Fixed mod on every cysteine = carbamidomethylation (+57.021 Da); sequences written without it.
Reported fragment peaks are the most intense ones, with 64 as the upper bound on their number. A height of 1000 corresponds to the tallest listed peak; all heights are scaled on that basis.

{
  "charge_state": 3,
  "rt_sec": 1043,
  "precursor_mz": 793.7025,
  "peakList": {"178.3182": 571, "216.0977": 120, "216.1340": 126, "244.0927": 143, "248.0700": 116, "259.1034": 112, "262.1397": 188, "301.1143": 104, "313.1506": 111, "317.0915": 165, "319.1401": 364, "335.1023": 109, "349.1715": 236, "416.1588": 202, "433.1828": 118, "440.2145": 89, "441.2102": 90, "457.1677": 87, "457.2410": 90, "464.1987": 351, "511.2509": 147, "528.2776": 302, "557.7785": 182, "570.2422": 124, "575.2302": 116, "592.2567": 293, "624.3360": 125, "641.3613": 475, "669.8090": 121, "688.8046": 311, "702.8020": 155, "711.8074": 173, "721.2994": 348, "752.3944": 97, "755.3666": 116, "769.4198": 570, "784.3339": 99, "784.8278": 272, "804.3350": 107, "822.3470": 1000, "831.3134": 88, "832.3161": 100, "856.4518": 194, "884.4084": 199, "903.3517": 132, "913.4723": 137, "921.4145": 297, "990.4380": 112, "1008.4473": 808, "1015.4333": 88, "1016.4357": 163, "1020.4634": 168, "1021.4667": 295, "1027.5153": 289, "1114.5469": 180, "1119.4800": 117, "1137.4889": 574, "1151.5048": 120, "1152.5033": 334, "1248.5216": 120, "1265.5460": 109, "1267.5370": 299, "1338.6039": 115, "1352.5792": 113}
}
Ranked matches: {"KVDNALQSGNSQESVTEQDSKD": 0.99}
Mods: none
Formula: C94H155N29O43
Calculated monoisotopic mass: 2378.0834 Da
Mass error: +1.0 ppm
Intensity explained: 61%
Bond coverage: 17 of 21
Order not fixed by the main ion series: K1-N4, K21-D22
Annotated peaks: 262.1397: y2 +KD, 349.1715: y3 +S, 464.1987: y4 +D, 592.2567: y5 +Q, 721.2994: y6 +E, 822.3470: y7 +T, 921.4145: y8 +V, 1008.4473: y9 +S, 1137.4889: y10 +E, 1265.5460: y11 +Q, 1352.5792: y12 +S, 457.2410: b4, 528.2776: b5 +A, 641.3613: b6 +L, 769.4198: b7 +Q, 856.4518: b8 +S, 913.4723: b9 +G, 1027.5153: b10 +N, 1114.5469: b11 +S, 557.7785: b11 2+, 575.2302: y5-NH3, 804.3350: y7-H2O, 990.4380: y9-H2O, 1119.4800: y10-H2O, 1248.5216: y11-NH3, 440.2145: b4-NH3, 511.2509: b5-NH3, 624.3360: b6-NH3, 752.3944: b7-NH3, 216.0977: internal QS, 216.1340: internal SK, 244.0927: internal QD, 259.1034: internal SGN, 301.1143: internal DNA

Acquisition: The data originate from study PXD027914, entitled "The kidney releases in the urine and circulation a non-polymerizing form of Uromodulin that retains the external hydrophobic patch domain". Organism(s): Homo sapiens. Sample conditions: method: Orbitrap Fusion Lumos, chymotrypsin digest, EThcD. Peptides were produced with chymotrypsin as the protease. Fragmented using HCD.